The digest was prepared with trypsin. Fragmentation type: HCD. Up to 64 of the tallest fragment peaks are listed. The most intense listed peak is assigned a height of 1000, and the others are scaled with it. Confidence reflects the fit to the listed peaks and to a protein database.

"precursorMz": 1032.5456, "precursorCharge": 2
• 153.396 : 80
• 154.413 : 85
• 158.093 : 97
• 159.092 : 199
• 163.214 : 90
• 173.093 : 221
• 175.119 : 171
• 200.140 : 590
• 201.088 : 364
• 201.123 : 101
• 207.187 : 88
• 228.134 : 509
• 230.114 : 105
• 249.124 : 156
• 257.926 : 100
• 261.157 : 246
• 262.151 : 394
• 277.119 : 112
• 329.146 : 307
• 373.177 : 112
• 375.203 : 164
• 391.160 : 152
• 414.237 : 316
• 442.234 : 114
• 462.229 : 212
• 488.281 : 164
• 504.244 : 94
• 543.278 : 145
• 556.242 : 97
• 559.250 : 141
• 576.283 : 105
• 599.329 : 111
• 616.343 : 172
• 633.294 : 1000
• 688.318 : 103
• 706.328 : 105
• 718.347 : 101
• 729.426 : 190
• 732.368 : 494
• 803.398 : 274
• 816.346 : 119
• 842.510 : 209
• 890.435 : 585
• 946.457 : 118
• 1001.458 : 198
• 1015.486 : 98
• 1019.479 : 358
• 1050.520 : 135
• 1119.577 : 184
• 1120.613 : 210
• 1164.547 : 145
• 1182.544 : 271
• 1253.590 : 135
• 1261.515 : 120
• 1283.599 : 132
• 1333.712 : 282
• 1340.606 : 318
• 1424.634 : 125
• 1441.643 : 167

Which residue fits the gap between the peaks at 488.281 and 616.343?
The difference is 128.062, which corresponds to glutamine (Q), residue mass 128.059.

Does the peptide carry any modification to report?
Modifications to report: none.

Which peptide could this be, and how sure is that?
NIFENIDVNYILQNINK
Conf.: very strong, 99%
Lower-ranked matches: nothing close

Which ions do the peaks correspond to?
261.157: y2 | 488.281: y4 | 616.343: y5 | 729.426: y6 | 842.510: y7 | 1333.712: y11 | 228.134: b2 | 375.203: b3 | 504.244: b4 | 200.140: a2 | 329.146: DVN internal | 391.160: FEN internal